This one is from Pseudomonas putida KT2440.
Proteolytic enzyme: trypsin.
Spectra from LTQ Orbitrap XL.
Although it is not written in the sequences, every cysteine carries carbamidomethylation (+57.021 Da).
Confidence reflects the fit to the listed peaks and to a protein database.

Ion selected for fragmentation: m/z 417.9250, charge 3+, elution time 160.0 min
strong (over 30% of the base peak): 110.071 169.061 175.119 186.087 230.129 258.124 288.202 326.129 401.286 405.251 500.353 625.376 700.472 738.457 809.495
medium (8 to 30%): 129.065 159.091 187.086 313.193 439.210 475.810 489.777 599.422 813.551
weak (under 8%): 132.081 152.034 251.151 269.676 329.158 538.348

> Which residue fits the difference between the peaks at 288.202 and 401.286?
The spacing comes out at 113.084. That corresponds to leucine or isoleucine (L/I), residue mass 113.084.

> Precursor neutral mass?
1250.753 Da, obtained as 3 × (m/z − 1.00728).

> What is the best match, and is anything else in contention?
LGMHITVVILR
Confidence in the match: 99%

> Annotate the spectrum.
401.29 → y3
175.12 → y1
500.35 → y4
700.47 → y6
110.07 → imm(H)
288.20 → y2
326.13 → int. GMH
813.55 → y7
439.21 → b4
599.42 → y5
475.81 → y8^2
251.15 → int. HI
Probable co-eluting peptide: GQAWALSHLLR/3 at m/z 417.90, with b2 186.09, y4 538.35, y5 625.38, y6 738.46, y7 809.50